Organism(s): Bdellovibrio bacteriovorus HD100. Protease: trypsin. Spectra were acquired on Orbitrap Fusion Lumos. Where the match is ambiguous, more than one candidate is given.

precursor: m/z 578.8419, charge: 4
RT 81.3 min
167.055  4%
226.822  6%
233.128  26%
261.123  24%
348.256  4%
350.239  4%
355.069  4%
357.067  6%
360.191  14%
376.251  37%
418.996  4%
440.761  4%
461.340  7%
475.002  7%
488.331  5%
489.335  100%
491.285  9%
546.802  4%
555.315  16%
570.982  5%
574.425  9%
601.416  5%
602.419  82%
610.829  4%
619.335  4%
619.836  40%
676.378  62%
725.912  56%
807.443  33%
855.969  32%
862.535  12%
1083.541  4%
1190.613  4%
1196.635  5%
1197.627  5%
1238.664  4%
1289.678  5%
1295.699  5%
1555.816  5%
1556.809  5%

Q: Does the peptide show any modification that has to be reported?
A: Yes. On the peptide: a TMTpro tag on the N-terminus and a TMTpro tag on K12.

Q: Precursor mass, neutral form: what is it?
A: It is 2311.338 Da, since (m/z − 1.00728) × 4 gives that value.

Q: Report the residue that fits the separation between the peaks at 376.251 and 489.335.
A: They sit 113.084 apart, and that matches leucine or isoleucine (L/I) (residue mass 113.084).

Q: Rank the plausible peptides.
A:
  [TMTpro]-ALIPYVIEQTSK[TMTpro]GER (confidence 99%)

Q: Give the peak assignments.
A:
- y5 2+, 440.761
- y6 2+, 491.285
- y7 2+, 555.315
- y8, 1238.664
- y8 2+, 619.836
- y9 2+, 676.378
- y10 2+, 725.912
- y11 2+, 807.443
- y12 2+, 855.969
- y12 3+, 570.982
- b1, 376.251
- b2, 489.335
- b3, 602.419
- b5, 862.535
- y7-NH3 2+, 546.802
- y8-H2O 2+, 610.829
- a1, 348.256
- a2, 461.340
- a3, 574.425
- PY-CO internal, 233.128
- PY internal, 261.123
- PYV internal, 360.191

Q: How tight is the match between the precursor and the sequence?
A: The theoretical m/z is 578.8422, which gives an error of -0.5 ppm.

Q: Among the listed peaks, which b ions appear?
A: b1, b2, b3 and b5.